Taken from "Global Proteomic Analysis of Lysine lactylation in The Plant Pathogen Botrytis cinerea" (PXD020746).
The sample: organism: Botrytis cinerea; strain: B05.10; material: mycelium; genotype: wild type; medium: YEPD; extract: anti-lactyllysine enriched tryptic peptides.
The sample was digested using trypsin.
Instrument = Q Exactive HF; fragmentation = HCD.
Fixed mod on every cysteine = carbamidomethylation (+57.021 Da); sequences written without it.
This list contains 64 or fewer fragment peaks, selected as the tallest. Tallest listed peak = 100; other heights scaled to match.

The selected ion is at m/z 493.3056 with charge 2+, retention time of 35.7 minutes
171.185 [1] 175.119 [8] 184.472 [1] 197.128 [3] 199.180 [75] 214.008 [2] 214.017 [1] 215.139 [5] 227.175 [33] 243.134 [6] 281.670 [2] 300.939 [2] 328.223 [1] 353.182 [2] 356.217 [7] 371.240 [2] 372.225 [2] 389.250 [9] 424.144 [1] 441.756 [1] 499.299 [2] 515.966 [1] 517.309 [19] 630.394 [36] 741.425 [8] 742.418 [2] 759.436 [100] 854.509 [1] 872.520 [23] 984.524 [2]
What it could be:
1. LLELQK(+86.04)R: fairly confident, 90%
PTMs: hydroxyisobutyrylation on K6
Molecular formula: C44H80N12O13
Monoisotopic mass: 984.5968 Da
Mass error: -0.1 ppm
Explained intensity: 94%
Cleavages seen: 6 of 6
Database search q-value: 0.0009
Order not fixed by the main ion series: none
Fragment annotation:
175.12: y1
199.18: a2
215.14: int. LE-CO
227.18: b2
243.13: int. LE
328.22: a3
356.22: b3
371.24: y2-H2O
372.23: y2-NH3
389.25: y2
499.30: y3-H2O
517.31: y3
630.39: y4
741.43: y5-H2O
759.44: y5
854.51: y6-H2O
872.52: y6